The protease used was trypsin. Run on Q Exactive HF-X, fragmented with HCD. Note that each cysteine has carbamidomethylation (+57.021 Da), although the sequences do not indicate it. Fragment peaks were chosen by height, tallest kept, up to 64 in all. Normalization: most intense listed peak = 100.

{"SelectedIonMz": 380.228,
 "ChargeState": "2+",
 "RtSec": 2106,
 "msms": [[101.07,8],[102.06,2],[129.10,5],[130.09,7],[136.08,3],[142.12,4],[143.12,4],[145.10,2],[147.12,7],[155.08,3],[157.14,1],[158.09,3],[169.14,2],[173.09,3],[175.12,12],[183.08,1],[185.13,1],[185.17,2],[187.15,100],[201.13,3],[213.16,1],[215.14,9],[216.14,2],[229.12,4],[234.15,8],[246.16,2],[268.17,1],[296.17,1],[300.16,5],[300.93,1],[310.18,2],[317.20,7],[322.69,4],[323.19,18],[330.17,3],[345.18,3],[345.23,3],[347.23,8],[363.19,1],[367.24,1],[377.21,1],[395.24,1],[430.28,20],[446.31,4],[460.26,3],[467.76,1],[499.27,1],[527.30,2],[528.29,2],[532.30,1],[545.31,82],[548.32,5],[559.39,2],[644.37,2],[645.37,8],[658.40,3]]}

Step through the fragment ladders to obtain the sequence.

The uncharged mass of the precursor at m/z 380.228 (2+) is 758.441 Da.

Take water plus a proton (19.018) as the start and read the y series from the C-terminus:
y1 175.12: +156.10 = R
y2 246.16: +71.04 = A
y3 317.20: +71.04 = A
y4 430.28: +113.08 = L/I
y5 545.31: +115.03 = D
y6 658.40: +113.09 = L/I
Gap from the last y ion to MH+: 101.05 = T

Beginning at a proton (1.007), read the b ions from the N-terminus:
b2 215.14: +214.13 = a gap (could be L/I + T, in either order)
b3 330.17: +115.03 = D

The matched sequence, TIDLAAR, has a theoretical mass of 758.429 Da. The masses do not tell L from I, so that choice is not read from the ladders.

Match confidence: firm, 99%
Fragment ions:
* 187.15 = a2+
* 545.31 = y5+
* 430.28 = y4+
* 175.12 = y1+
* 215.14 = b2+
* 317.20 = y3+
* 229.12 = ID internal
* 330.17 = b3+
* 658.40 = y6+
* 158.09 = y1-NH3+
* 201.13 = ID-CO internal
* 528.29 = y5-NH3+
* 246.16 = y2+
* 527.30 = y5-H2O+
* 157.14 = LA-CO internal
* 185.13 = LA internal